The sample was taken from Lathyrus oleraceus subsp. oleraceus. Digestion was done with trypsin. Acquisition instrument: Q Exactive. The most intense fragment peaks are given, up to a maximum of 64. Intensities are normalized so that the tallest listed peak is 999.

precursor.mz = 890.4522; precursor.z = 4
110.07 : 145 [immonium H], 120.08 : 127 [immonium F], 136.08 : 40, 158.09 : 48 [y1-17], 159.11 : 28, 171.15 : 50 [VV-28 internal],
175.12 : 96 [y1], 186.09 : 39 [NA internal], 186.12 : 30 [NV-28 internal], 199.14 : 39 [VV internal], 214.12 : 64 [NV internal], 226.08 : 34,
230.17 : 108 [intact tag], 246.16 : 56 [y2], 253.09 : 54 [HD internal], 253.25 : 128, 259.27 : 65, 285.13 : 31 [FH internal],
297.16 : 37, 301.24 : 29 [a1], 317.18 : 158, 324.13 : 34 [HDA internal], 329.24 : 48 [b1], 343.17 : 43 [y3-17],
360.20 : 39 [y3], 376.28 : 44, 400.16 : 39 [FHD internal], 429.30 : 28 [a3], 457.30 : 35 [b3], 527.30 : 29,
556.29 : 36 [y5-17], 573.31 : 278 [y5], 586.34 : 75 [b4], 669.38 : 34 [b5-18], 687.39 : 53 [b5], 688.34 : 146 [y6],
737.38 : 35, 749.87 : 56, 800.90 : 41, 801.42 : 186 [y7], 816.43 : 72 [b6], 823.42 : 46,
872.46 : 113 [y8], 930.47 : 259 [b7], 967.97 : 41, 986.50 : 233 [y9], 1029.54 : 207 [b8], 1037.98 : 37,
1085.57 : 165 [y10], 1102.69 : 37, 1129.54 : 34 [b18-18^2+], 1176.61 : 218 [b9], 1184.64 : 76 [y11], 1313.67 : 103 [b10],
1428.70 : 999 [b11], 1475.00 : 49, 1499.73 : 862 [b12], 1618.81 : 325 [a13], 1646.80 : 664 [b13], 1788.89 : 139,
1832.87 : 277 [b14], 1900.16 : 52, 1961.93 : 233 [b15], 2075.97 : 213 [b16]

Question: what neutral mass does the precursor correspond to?
The neutral mass is 3557.780 Da, from (m/z − 1.00728) × 4.

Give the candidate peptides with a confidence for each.
1) [TMT6plex]-VGAETENVFHDAFWENLSVVVNALDNVNAR (firm)

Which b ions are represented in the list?
b1, b3, b4, b5, b6, b7, b8, b9, b10, b11, b12, b13, b14, b15 and b16.

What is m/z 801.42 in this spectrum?
m/z 801.42 is identified as y7, representing the last 7 residues (LDNVNAR), charge 1+.

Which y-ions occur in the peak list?
y1, y2, y3, y5, y6, y7, y8, y9, y10 and y11.